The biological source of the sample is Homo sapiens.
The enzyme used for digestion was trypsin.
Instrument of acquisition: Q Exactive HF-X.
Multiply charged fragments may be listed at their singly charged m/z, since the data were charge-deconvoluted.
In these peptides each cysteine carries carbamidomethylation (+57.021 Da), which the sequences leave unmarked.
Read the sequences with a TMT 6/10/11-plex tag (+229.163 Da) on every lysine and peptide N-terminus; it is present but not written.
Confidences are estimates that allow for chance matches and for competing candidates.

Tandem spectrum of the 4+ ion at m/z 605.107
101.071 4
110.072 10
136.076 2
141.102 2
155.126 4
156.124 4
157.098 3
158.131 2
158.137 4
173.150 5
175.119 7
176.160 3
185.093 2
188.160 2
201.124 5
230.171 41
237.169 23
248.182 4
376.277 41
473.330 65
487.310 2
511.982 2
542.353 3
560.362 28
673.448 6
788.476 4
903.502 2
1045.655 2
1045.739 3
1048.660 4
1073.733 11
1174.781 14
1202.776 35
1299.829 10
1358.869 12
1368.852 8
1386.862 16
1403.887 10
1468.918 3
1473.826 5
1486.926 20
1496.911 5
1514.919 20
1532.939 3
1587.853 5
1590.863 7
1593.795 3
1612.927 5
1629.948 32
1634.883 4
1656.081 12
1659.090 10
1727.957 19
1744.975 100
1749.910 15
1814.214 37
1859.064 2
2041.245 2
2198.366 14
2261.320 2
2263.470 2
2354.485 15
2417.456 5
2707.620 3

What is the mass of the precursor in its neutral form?
Evaluating 4 × (m/z − 1.00728) gives 2416.399 Da.

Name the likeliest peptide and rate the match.
KKEEPSQN[Deamidated]DISPK - confident

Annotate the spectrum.
101.071 [immonium Q], 157.098 [int(PS-CO)], 185.093 [int(PS)], 201.124 [int(IS)], 230.171 [whole tag], 237.169 [y2(2+)], 376.277 [y1], 473.330 [y2], 487.310 [int(KE)], 542.353 [y3-H2O], 560.362 [y3], 673.448 [y4], 788.476 [y5], 903.502 [y6], 1045.739 [a3], 1073.733 [b3], 1174.781 [a4], 1202.776 [b4], 1299.829 [b5], 1358.869 [a6], 1368.852 [b6-H2O], 1386.862 [b6], 1486.926 [a7], 1496.911 [b7-H2O], 1514.919 [b7], 1612.927 [b8-NH3], 1629.948 [b8], 1727.957 [b9-NH3], 1744.975 [b9]

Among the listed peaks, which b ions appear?
b3, b4, b5, b6, b7, b8 and b9.

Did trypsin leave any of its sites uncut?
Yes; the enzyme missed 2, after K1 and K2.